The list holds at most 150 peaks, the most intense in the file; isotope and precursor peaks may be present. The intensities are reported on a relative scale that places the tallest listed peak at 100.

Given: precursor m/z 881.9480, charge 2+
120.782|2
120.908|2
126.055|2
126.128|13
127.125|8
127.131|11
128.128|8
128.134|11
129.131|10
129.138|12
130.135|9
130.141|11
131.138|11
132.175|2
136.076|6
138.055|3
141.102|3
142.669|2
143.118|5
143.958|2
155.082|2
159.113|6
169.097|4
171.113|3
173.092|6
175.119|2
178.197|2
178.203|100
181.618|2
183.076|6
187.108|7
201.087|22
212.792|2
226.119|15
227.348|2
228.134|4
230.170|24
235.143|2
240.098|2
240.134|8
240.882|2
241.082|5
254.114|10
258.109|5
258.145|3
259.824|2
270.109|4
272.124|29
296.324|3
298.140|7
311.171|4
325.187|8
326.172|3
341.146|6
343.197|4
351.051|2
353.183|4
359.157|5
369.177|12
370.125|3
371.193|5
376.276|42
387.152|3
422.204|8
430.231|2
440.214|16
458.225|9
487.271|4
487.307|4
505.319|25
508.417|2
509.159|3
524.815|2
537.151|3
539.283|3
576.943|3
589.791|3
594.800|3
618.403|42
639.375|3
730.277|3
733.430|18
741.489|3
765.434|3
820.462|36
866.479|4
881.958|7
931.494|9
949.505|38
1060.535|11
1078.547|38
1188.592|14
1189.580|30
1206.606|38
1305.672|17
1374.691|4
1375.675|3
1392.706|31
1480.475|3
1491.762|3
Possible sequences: {"EAAVSVQEESDLEK[TMT6plex]": "99%"}
Mods: a TMT 6/10/11-plex tag on K14
Chemical formula: C71[13C]4H124N17[15N]O30
Share of listed intensity explained: 72%
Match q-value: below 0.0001
Source protein: Cytoplasmic dynein 1 intermediate chain 2 (Dync1i2, O88487)
Position in protein: 42-55
Species: Mus musculus
Order not fixed by the main ion series: E1-A2
Fragment annotation: 376.276 -> y_1+ +K[TMT6plex], 505.319 -> y_2+ +E, 618.403 -> y_3+ +L, 733.430 -> y_4+ +D, 820.462 -> y_5+ +S, 949.505 -> y_6+ +E, 1078.547 -> y_7+ +E, 1206.606 -> y_8+ +Q, 1305.672 -> y_9+ +V, 1392.706 -> y_10+ +S, 1491.762 -> y_11+ +V, 201.087 -> b_2+ +EA, 272.124 -> b_3+ +A, 371.193 -> b_4+ +V, 458.225 -> b_5+ +S, 487.307 -> y_2-H2O+, 931.494 -> y_6-H2O+, 1060.535 -> y_7-H2O+, 1188.592 -> y_8-H2O+, 1189.580 -> y_8-NH3+, 594.800 -> y_8-H2O++, 1374.691 -> y_10-H2O+, 1375.675 -> y_10-NH3+, 183.076 -> b_2-H2O+, 254.114 -> b_3-H2O+, 353.183 -> b_4-H2O+, 440.214 -> b_5-H2O+, 539.283 -> b_6-H2O+, 173.092 -> a_2+, 343.197 -> a_4+, 430.231 -> a_5+, 143.118 -> internal AV-CO, 159.113 -> internal VS-CO, 169.097 -> internal VS-H2O, 171.113 -> internal AV, 187.108 -> internal VS, 228.134 -> internal VQ, 240.098 -> internal QE-H2O, 240.134 -> internal AVS-H2O, 258.109 -> internal QE, 258.145 -> internal AVS, 387.152 -> internal QEE, 230.170 -> intact tag, 126.128 -> tag reporter, 127.125 -> tag reporter, 127.131 -> tag reporter, 128.128 -> tag reporter, 128.134 -> tag reporter, 129.131 -> tag reporter, 129.138 -> tag reporter, 130.135 -> tag reporter, 130.141 -> tag reporter, 131.138 -> tag reporter

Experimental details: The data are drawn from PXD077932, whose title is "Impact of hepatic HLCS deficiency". Sample species: Mus musculus. Sample conditions: run type: fraction series; material: liver; genotype: Hlcs floxed; time: 24 h fasted; tmt mix: eGFP-injected control and iCre-injected Hlcs liver knockout; fraction: 22. The protease here was trypsin. Acquisition: HCD on Orbitrap Fusion Lumos.